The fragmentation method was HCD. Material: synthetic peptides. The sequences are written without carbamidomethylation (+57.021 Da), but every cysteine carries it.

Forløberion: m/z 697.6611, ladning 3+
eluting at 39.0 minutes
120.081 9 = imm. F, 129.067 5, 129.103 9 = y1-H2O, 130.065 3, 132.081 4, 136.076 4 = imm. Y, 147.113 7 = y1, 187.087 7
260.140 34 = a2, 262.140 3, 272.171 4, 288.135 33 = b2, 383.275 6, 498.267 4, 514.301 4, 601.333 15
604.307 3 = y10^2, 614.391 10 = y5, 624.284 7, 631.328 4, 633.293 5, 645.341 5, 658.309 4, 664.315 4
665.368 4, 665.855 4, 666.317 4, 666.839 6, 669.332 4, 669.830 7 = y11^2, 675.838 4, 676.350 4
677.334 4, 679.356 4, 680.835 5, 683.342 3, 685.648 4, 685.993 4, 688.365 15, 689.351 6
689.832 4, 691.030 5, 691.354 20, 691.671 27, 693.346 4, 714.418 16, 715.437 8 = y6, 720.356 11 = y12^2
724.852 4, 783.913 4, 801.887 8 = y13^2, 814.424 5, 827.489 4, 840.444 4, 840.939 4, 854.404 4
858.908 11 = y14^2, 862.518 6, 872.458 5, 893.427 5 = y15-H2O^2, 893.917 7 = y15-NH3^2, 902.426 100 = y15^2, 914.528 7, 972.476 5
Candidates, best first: {"TWSNYTMCNAFTPEKLK": 0.99}
Molecular formula: C93H139N23O28S2; Theoretical neutral mass: 2089.9601 Da; Explained intensity: 48%; Bond coverage: 9 of 16; Order not fixed by the main ion series: T1-W2, C8-F11, P13-L16
Probably mixed in: RLLPSCSFQQNLFHVDK [z=3] - 262.140 -> y2; 383.275 -> b3; 498.267 -> y4; 645.341 -> y5; 814.424 -> b7